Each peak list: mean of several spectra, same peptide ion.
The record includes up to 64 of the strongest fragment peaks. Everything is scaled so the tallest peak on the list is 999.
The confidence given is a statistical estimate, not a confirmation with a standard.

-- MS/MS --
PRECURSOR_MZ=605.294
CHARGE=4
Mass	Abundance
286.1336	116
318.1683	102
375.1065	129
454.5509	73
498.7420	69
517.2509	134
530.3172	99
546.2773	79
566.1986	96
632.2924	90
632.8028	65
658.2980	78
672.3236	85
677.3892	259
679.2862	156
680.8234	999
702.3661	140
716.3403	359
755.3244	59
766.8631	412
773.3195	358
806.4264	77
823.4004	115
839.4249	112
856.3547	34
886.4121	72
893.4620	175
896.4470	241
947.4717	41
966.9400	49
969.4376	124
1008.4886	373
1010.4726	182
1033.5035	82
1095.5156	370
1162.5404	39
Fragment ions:
  546.2773 y4
  702.3661 y6 +GV
  839.4249 y7 +H
  896.4470 y8 +G
  1033.5035 y9 +H
  517.2509 y9^2
  1162.5404 y10 +E
  632.2924 y11^2 +T
  680.8234 y12^2 +P
  716.3403 y13^2 +A
  766.8631 y14^2 +T
  823.4004 y15^2 +I
  966.9400 y18^2 +GDD
  1010.4726 y19^2 +S
  1095.5156 y21^2 +GL
  286.1336 b3 +LDG
  658.2980 b7
  773.3195 b8 +D
  886.4121 b9 +I
  672.3236 y12-NH3^2
  755.3244 b8-H2O
  969.4376 b10-H2O
  375.1065 internal-SGDD
  632.8028 y11^2 13C
Candidate: LDGLSGDDITAPTEHGHGVLEER (confidence 99%)
Modified residues: none; Intensity explained: 74%; Bonds covered: 16 of 22

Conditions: The sample was prepared from Zea mays. Ion dissociation was performed by CID.